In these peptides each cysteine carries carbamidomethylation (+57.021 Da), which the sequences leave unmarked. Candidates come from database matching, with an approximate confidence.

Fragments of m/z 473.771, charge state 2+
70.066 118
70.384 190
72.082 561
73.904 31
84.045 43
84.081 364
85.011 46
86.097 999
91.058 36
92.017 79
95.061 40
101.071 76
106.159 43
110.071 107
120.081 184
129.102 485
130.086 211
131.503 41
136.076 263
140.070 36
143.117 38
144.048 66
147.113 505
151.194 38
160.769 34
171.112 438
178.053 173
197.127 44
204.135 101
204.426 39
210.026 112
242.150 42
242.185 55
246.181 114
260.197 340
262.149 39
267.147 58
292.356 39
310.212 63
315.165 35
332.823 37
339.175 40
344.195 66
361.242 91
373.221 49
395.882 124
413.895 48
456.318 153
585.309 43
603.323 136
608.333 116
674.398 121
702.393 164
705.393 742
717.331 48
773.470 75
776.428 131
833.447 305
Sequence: IGAPFKEGK
P(correct): 99%
Also possible: none
Modified residues: none | Elemental formula: C44H71N11O12 | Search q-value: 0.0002 | Source protein: prolyl oligopeptidase (SAMN05444388_101632, A0A1M5GZK3) | Residues: 91-99 | Protein's organism: Flavobacterium johnsoniae | Precursor neutral mass: 945.527 Da | Residues the ladder does not order: F5-E7
Identified fragments: y1 (147.113), y2 (204.135), y5 (608.333), y6 (705.393), y7 (776.428), y8 (833.447), b2 (171.112), b3 (242.150), y1-H2O (129.102), y1-NH3 (130.086), y3-H2O (315.165), y6-H2O²⁺ (344.195), a2 (143.117), internal PFK (373.221), imm. P (70.066), imm. E-H2O (84.045), imm. K-NH3 (84.081), imm. L/I (86.097), imm. F (120.081)

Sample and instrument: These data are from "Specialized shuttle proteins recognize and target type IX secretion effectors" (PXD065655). Taxonomy: Flavobacterium johnsoniae. Recorded for this sample: strain: CJ1827 (streptomycin-resistant derivative of ATCC 17061); material: cell lysate; medium: Casitone Yeast Extract (CYE); extract: anti-GFP co-immunoprecipitation after DSSO cross-linking. Proteins were proteolysed with trypsin. Recorded on Q Exactive Plus. Where isotope peaks gave a fragment's charge, it was converted to its singly charged m/z.